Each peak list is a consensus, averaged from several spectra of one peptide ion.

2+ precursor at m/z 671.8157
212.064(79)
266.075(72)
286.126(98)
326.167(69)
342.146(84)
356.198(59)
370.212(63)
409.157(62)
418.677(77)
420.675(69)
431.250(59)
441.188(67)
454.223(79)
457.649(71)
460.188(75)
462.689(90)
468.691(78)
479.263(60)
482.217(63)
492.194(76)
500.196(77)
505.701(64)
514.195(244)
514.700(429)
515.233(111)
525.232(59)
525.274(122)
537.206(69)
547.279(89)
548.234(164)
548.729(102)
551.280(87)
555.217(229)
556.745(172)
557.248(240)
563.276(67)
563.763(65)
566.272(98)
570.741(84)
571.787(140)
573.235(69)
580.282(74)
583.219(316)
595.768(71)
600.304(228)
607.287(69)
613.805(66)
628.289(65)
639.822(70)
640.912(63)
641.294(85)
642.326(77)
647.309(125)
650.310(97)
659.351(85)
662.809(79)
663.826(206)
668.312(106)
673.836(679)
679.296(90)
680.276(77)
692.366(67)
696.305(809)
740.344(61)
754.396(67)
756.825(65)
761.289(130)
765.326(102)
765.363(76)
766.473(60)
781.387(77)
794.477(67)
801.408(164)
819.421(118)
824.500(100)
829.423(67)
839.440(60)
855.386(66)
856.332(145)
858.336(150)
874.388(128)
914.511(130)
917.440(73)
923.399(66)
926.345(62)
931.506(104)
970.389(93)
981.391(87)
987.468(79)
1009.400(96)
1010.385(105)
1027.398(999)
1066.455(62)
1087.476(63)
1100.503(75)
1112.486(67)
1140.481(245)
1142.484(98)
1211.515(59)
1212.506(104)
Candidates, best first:
1) EHGMGAIC[Carbamidomethyl]NGIAL, 0.99
Formula: C55H91N17O18S2
Monoisotopic mass: 1341.6169 Da
Share of listed intensity explained: 28%
Cleavages seen: 8 of 12
Source protein: Transketolase, chloroplastic (Q7SIC9)
Order not shown by the fragments: H2-A6
Ion assignments: 514.195 = b(10)++, 570.741 = b(11)++, 583.219 = b(6), 607.287 = y(12)++, 647.309 = y(6), 662.809 = parent-H2O++, 668.312 = a(7), 696.305 = b(7), 856.332 = b(8), 970.389 = b(9), 1027.398 = b(10), 1112.486 = a(11), 1140.481 = b(11), 1211.515 = b(12)

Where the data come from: The sample material stems from Zea mays. Fragmentation was done with CID.